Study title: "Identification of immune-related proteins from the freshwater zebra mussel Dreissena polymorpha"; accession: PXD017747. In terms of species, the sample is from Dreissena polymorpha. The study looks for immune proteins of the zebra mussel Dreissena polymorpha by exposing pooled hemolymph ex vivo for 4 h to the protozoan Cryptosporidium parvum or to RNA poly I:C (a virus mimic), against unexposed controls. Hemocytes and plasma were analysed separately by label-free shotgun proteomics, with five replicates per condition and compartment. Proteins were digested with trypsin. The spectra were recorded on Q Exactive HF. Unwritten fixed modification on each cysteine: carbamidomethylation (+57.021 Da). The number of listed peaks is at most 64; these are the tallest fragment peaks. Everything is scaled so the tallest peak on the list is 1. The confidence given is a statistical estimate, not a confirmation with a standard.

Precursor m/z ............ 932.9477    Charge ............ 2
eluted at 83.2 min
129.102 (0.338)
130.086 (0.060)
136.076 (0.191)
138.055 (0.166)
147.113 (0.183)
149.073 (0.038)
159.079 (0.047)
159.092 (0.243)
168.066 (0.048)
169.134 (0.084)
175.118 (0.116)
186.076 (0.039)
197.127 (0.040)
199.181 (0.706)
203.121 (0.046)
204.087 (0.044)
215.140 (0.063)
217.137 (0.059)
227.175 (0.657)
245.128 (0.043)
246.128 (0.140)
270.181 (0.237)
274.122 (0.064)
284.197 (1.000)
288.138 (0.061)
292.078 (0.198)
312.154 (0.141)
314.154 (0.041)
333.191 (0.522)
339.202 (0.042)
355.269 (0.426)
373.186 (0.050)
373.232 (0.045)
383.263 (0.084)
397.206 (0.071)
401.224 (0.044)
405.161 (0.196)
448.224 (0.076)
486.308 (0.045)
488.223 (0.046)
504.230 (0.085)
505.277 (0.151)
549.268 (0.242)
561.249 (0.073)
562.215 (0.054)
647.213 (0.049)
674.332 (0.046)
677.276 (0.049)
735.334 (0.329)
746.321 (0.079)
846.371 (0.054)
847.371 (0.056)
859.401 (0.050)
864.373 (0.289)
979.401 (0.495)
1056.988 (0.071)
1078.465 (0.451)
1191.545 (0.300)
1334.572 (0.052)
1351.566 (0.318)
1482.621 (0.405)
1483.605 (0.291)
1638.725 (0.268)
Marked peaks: 147.113 is y1 | 333.191 is y2 | 448.224 is y3 | 549.268 is y4 | 735.334 is y6 | 864.373 is y7 | 979.401 is y8 | 1078.465 is y9 | 1191.545 is y10 | 1351.566 is y11 | 1482.621 is y12 | 1638.725 is y14 | 227.175 is b2 | 284.197 is b3 | 383.263 is b4 | 674.332 is b6 | 129.102 is y1-H2O | 130.086 is y1-NH3 | 846.371 is y7-H2O | 1334.572 is y11-NH3 | 199.181 is a2 | 355.269 is a4 | 246.128 is int(CL-CO) | 270.181 is int(LGV) | 274.122 is int(CL) | 288.138 is int(GVM) | 292.078 is int(MC) | 401.224 is int(LGVM) | 405.161 is int(MCL) | 504.230 is int(VMCL) | 159.092 is imm W | 847.371 is y7-H2O isotope
Assignment: ILGVMCLVDEGETDWK, almost certain, 99%
PTMs: only the fixed ones
Molecular formula: C81H129N19O27S2
Theoretical neutral mass: 1863.8747 Da
Mass error: +3.3 ppm
Share of listed intensity explained: 78%
Cleavages seen: 13 of 15
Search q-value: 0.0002
Protein: Inorganic pyrophosphatase (DPMN_024284, A0A9D4LPG1)
Observed mass: 1863.881 Da
Order not shown by the fragments: G11-E12